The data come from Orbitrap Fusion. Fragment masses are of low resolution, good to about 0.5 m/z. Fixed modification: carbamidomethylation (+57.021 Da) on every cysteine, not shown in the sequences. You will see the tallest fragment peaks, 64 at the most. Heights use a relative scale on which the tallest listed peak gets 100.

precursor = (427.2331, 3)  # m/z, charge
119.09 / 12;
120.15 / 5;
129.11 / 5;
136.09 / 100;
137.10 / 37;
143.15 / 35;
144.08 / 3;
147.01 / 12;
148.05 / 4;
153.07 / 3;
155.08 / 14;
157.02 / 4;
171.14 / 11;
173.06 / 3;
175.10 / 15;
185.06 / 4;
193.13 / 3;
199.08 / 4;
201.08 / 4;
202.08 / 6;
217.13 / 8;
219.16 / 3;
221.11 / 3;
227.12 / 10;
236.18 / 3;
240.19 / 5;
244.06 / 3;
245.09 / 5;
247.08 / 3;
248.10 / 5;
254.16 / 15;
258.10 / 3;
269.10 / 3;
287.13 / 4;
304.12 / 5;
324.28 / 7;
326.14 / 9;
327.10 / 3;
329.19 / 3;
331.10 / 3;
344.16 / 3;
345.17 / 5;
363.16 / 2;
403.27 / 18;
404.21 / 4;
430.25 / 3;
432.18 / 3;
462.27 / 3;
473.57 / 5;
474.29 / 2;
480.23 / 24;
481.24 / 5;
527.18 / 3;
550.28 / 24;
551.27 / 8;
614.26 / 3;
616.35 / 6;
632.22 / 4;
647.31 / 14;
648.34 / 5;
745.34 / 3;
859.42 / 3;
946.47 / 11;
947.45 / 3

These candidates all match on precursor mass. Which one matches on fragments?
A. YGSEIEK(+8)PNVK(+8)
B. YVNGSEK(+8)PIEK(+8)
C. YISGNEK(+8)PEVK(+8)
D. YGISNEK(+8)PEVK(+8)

Candidate D: YGISNEK(+8)PEVK(+8). Looking at matched b and y ions, we get 5 for A, 3 for B, 8 for C and 11 for D.

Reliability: 0.99
Matched peaks: immonium Y (136.09) | y_1 (155.08) | a_2 (193.13) | b_2 (221.11) | y_2-18 (236.18) | y_2 (254.16) | y_7^2+ (430.25) | y_4-18 (462.27) | y_4 (480.23) | y_4 isotope (481.24) | y_10-17^2+ or y_10-18^2+ (550.28) | y_5 (616.35) | y_6 (745.34) | y_7 (859.42) | y_8 (946.47) | y_8 isotope (947.45)